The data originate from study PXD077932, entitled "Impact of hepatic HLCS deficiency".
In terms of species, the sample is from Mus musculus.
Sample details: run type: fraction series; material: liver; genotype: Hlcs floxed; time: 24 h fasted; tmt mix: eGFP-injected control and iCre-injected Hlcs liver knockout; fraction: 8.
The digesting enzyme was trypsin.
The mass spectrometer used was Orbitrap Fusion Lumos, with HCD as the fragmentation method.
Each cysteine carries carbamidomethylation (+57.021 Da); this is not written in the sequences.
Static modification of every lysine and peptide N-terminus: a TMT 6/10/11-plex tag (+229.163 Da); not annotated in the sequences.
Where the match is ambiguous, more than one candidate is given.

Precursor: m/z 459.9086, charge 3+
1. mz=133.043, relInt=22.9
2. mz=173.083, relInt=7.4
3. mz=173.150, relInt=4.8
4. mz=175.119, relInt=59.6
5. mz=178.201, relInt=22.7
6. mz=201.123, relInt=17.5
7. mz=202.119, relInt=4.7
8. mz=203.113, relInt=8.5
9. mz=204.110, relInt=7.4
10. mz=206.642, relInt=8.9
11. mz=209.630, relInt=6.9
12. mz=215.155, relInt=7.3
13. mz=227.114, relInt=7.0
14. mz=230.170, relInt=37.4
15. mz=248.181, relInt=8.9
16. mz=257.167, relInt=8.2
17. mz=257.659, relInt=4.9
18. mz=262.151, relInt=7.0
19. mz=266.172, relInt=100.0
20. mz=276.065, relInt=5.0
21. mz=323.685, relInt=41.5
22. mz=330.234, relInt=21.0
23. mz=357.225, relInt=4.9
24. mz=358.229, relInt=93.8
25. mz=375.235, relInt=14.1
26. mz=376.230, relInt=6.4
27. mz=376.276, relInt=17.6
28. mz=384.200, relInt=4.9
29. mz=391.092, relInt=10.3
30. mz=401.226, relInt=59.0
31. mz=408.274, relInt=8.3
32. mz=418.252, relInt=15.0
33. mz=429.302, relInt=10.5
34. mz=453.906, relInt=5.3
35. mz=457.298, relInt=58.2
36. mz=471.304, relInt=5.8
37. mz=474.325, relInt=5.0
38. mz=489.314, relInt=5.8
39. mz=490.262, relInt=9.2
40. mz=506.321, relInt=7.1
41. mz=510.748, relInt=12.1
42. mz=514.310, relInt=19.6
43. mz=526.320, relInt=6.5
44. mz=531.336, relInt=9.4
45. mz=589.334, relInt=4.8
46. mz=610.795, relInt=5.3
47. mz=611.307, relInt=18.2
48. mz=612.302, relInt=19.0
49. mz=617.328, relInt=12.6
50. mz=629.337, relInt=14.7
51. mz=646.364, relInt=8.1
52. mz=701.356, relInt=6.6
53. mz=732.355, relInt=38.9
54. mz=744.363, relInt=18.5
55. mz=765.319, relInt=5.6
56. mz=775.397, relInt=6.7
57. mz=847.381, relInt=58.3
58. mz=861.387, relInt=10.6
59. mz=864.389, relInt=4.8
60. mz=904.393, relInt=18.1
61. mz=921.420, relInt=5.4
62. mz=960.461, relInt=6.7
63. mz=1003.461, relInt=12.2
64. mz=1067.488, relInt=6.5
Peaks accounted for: 175.12 is y_1 | 418.25 is y_3 | 209.63 is y_3^2 | 531.34 is y_4 | 266.17 is y_4^2 | 646.36 is y_5 | 323.69 is y_5^2 | 921.42 is y_7 | 510.75 is y_8^2 | 358.23 is b_1 | 457.30 is b_2 | 617.33 is b_3 | 732.36 is b_4 | 847.38 is b_5 | 960.46 is b_6 | 401.23 is y_3-NH3 | 514.31 is y_4-NH3 | 257.17 is y_4-H2O^2 | 257.66 is y_4-NH3^2 | 629.34 is y_5-NH3 | 744.36 is y_6-NH3 | 904.39 is y_7-NH3 | 1003.46 is y_8-NH3 | 330.23 is a_1 | 429.30 is a_2 | 589.33 is a_3 | 453.91 is prec-H2O^3 | 201.12 is int IS | 276.07 is int CD | 357.23 is int ISR | 391.09 is int CDD | 133.04 is imm. C(cam) | 230.17 is whole tag
Call: QVCDDISRR - near certain, 99%
PTMs: only the fixed ones; Molecular formula: C52[13C]4H97N18[15N]O19S; Explained intensity: 75%; Backbone bonds with an ion: 7 of 8; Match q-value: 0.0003; Species: Mus musculus; Measured neutral mass: 1376.704 Da; Order not shown by the fragments: S7-R8